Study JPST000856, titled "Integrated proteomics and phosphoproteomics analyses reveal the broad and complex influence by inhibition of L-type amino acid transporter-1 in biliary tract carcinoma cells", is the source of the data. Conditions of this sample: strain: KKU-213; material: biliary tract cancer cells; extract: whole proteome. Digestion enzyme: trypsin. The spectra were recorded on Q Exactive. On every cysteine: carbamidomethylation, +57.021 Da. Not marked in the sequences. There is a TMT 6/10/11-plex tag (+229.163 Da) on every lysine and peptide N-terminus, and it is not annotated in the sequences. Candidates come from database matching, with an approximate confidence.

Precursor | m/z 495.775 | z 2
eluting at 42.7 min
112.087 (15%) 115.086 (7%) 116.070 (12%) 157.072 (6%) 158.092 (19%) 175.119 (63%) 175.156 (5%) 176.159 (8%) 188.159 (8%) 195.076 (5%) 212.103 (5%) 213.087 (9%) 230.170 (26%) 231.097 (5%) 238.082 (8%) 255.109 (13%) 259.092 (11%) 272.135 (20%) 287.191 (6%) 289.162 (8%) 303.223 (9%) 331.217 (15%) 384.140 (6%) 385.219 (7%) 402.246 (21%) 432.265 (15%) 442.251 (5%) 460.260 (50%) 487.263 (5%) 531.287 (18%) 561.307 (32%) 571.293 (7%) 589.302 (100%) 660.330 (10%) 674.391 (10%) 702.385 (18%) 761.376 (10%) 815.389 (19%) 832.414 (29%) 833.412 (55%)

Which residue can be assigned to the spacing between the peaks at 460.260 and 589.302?
Delta = 129.042; match: glutamate (E) (residue mass 129.043).

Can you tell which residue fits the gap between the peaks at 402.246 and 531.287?
Observed difference: 129.041. Matching residue: glutamate (E). Residue mass: 129.043.

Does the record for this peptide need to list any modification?
No, none to report.

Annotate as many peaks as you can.
175.12 is y1 +R, 402.25 is y4 +AVG, 531.29 is y5 +E, 331.22 is b1 +T, 460.26 is b2 +E, 589.30 is b3 +E, 158.09 is y1-NH3, 385.22 is y4-NH3, 442.25 is b2-H2O, 571.29 is b3-H2O, 303.22 is a1, 432.27 is a2, 561.31 is a3, 487.26 is prec-NH3++, 231.10 is int EE-CO, 259.09 is int EE, 112.09 is imm. R-NH3, 230.17 is whole tag

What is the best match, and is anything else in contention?
TEEAVGR
Reliability: 0.95

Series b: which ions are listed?
b1, b2 and b3.